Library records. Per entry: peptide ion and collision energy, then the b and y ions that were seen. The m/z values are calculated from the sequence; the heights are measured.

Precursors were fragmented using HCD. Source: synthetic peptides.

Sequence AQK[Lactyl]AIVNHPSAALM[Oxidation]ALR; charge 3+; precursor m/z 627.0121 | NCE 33
175.119 21 y1
200.103 34 b2
288.203 5 y2
359.240 4 y3
381.221 4 y7(2+)
400.219 38 b3
471.256 10 b4
473.263 11 y9(2+)
506.276 4 y4
541.792 9 y10(2+)
584.340 3 b5
598.814 9 y11(2+)
619.360 12 y5
648.348 15 y12(2+)
690.397 9 y6
704.890 19 y13(2+)
740.409 43 y14(2+)
761.434 7 y7
840.467 27 y15(2+)
848.466 16 y8
945.519 100 y9
1082.578 8 y10
1196.620 10 y11
1295.689 3 y12

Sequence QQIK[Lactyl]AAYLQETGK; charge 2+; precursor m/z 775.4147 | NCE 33
147.113 30 y1
204.134 25 y2
257.124 47 b2
305.182 52 y3
338.187 11 y6(2+)
370.208 31 b3
434.225 30 y4
562.283 31 y5
675.367 39 y6
838.430 34 y7
909.468 70 y8
980.505 100 y9
1180.621 58 y10
1293.705 28 y11

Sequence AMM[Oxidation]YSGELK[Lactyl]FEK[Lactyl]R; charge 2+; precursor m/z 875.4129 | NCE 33
175.119 100 y1
203.085 13 b2
350.120 33 b3
375.235 31 y2
504.278 12 y3
651.346 36 y4
851.462 33 y5
964.546 20 y6
1093.589 16 y7
1150.610 29 y8
1237.642 43 y9
1400.706 20 y10

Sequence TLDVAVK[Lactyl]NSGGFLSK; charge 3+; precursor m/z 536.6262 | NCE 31
147.113 100 y1
215.139 99 b2
234.145 74 y2
330.166 76 b3
347.229 32 y3
405.211 15 y8(2+)
429.234 23 b4
457.253 24 b8(2+)
494.297 26 y4
500.271 38 b5
551.319 7 y5
554.803 8 y10(2+)
599.340 9 b6
608.340 28 y6
695.372 69 y7
697.370 28 y13(2+)
731.383 17 b14(2+)
809.415 53 y8
1009.531 18 y9
1179.637 8 y11